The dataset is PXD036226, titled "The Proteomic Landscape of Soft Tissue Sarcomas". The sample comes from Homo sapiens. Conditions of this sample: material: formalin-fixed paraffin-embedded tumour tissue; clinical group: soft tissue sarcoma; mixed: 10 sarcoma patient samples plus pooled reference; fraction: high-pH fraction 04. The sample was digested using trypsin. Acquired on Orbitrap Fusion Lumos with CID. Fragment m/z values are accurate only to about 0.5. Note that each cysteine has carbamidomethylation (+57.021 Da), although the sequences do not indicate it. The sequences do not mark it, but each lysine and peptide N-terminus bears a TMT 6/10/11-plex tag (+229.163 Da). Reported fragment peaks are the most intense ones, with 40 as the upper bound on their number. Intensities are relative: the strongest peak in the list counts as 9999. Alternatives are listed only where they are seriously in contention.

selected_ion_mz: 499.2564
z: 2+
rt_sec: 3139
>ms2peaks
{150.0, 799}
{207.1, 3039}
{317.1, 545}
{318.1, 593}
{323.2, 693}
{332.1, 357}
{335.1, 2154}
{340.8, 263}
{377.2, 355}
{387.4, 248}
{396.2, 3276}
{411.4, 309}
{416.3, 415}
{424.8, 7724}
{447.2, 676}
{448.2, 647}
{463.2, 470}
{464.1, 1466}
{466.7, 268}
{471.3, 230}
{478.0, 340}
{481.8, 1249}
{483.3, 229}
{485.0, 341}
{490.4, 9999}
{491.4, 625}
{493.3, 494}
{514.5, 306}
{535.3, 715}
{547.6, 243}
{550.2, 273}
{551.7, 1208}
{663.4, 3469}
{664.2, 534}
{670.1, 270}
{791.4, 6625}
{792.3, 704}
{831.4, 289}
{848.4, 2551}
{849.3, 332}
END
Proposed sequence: FASQQGM (0.99)
Calculated monoisotopic mass: 996.4902 Da
Share of listed intensity explained: 62%
Bond coverage: 6 of 6
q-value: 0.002
Source protein: Calponin-1 (CNN1, P51911)
Protein's organism: Homo sapiens
Measured neutral mass: 996.498 Da
Specificity: one end was not made by the enzyme
Assignments:
- p-H2O++, 490.4
- b5, 791.4
- b4, 663.4
- y2, 207.1
- b6, 848.4
- y3, 335.1
- y1, 150.0
- b3, 535.3
- b5 iso1, 792.3
- b2, 448.2
- y3-NH3, 318.1
- y3-H2O, 317.1
- b4 iso1, 664.2
- y4, 463.2
- b1, 377.2
- b6 iso1, 849.3
- b6-NH3, 831.4
- y5, 550.2